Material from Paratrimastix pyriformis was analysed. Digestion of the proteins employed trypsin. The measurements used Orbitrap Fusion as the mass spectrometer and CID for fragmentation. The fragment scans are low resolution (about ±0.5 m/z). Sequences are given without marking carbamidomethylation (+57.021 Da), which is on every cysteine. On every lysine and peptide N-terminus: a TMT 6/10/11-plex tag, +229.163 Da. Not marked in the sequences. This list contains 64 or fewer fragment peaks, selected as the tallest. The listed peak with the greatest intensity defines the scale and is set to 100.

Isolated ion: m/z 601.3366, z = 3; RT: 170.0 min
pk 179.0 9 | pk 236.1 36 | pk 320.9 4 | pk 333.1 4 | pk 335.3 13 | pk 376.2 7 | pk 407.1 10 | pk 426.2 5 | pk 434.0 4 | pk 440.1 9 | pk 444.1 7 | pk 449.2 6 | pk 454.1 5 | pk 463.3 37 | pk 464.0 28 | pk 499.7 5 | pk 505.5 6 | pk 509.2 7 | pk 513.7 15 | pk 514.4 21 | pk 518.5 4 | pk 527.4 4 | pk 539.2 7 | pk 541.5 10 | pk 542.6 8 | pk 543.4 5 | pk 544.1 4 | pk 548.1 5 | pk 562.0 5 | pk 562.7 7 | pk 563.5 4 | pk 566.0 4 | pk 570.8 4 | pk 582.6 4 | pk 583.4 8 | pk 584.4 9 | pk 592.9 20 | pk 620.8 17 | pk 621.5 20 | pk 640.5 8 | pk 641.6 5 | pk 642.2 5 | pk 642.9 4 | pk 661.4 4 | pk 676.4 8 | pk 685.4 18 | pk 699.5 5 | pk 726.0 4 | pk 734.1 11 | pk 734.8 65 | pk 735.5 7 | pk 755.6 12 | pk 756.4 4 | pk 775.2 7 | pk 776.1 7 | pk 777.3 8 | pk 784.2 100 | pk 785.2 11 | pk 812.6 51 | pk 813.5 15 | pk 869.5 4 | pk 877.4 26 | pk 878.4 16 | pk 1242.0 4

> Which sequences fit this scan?
ALLLDGITDVQVVGC - 99%

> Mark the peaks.
179.0 = y1; 236.1 = y2; 335.3 = y3; 407.1 = b6^2+; 463.3 = b7^2+; 513.7 = b8^2+; 527.4 = b3; 620.8 = b10^2+; 640.5 = b4; 661.4 = y6; 734.8 = b12^2+; 755.6 = b5; 756.4 = b5 isotope; 784.2 = b13^2+; 812.6 = b6 or b14^2+; 877.4 = y8; 878.4 = y8 isotope

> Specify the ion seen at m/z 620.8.
Assignment for m/z 620.8: b10^2+, i.e. the first 10 residues (ALLLDGITDV), charge 2+.

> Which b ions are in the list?
b3, b4, b5, b6, b7, b8, b10, b12 and b13.